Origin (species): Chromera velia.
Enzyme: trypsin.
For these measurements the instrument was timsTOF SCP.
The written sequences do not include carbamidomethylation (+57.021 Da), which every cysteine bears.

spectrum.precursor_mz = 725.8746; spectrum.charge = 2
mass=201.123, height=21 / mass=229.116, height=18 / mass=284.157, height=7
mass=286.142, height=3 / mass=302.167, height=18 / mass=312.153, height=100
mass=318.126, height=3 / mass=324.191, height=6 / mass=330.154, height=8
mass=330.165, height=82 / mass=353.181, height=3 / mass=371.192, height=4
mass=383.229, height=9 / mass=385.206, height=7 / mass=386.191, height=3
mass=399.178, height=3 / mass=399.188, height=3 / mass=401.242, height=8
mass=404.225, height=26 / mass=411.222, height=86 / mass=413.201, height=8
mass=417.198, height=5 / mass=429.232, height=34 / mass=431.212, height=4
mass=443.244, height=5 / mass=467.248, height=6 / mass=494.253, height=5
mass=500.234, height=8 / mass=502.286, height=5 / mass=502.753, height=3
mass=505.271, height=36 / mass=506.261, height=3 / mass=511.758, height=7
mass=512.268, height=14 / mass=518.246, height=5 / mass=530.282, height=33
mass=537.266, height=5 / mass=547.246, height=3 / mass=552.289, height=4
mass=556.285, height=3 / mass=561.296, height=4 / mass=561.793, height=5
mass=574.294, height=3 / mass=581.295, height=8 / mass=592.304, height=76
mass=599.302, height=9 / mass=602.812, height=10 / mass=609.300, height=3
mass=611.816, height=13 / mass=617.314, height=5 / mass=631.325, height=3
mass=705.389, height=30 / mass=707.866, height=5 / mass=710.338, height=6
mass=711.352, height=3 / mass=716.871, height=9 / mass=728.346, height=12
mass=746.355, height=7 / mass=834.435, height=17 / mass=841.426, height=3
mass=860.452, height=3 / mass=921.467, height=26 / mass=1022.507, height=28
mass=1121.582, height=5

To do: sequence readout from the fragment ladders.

Precursor record: m/z 725.8746 | charge 2+ | neutral mass 1449.735 Da.

y-ion ladder, read starting at the C-terminus, from H2O plus a proton (19.018):
y? 404.225: +385.207 = an unassigned stretch
y? 505.271: +101.046 = T
y? 592.304: +87.033 = S
y? 705.389: +113.085 = L/I
y? 834.435: +129.046 = E
y? 921.467: +87.032 = S
y? 1022.507: +101.040 = T
y? 1121.582: +99.075 = V
Subtract the last y ion from the whole peptide (MH+): 329.16 = an unassigned stretch

b ladder, read from the N-terminal end, beginning with a proton (1.007):
b2 229.116: +228.109 = a gap consistent with D + L/I, or E + V, or M + P
b3 330.165: +101.049 = T
b4 429.232: +99.067 = V
b5 530.282: +101.050 = T
b6 617.314: +87.032 = S
b7 746.355: +129.041 = E

The steps fix <gap 228.109>TVTSELST<gap 385.207>, where a mass stands for residues that they leave open. Leu and Ile weigh the same, so both are written L.

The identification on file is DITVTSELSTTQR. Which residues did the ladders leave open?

Gap 228.109 -> DI (228.111)
Gap 385.207 -> TQR (385.207)
Calculated mass 1449.731 Da; observed 1449.735 Da.

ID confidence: 0.99
Identified fragments: a2 201.123 | b2 229.116 | a3 302.167 | b3-H2O 312.153 | b3 330.165 | y3 404.225 | b4-H2O 411.222 | VTSE internal 417.198 | b4 429.232 | TSEL internal 431.212 | a5 502.286 | y9-H2O++ 502.753 | y4 505.271 | y9++ 511.758 | b5-H2O 512.268 | b5 530.282 | y10-H2O++ 552.289 | y10++ 561.296 | y10++ 13C 561.793 | y5-H2O 574.294 | y5 592.304 | b6-H2O 599.302 | y11-H2O++ 602.812 | y11++ 611.816 | b6 617.314 | y6 705.389 | parent-H2O++ 716.871 | b7-H2O 728.346 | b7 746.355 | y7 834.435 | b8-H2O 841.426 | y8 921.467 | y9 1022.507 | y10 1121.582